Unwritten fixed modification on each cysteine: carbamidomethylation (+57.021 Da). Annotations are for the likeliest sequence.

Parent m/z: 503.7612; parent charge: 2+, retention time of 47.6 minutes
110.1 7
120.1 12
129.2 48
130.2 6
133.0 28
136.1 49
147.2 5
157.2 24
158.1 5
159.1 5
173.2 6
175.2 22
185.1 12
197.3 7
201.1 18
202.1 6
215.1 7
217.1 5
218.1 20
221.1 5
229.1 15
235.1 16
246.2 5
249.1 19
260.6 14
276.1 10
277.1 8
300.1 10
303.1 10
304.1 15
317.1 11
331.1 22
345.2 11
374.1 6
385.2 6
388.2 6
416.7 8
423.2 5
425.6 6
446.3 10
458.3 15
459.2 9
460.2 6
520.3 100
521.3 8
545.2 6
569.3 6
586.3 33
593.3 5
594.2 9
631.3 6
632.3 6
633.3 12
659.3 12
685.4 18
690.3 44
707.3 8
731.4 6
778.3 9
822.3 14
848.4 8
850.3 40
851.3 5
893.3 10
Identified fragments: y1 +R 175.2, y2 +T 276.1, y3 +F 423.2, y4 +P 520.3, y4^2+ 260.6, y5 +L 633.3, y6 +G 690.3, y7 +C 850.3, b4 374.1, b7 +LPF 731.4, a2 129.2, b3 or y5^2+ 317.1, imm. F 120.1, y4 iso1 521.3, y7 iso1 851.3
Shortlist:
  GVCGLPFTR (99%)
Elemental formula: C44H71N13O12S | Explained intensity: 38% | Bonds covered: 7 of 8 | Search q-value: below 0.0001 | Stretches of unproven order: G1-V2

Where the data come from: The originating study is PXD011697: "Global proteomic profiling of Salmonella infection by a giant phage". The analysed material came from Salmonella phage SPN3US. Conditions of this sample: material: cells; medium: M9CA medium with glucose. Digestion of the proteins employed trypsin. Mass spectrometer: Orbitrap Fusion Lumos. Fragment masses are of low resolution, good to about 0.5 m/z.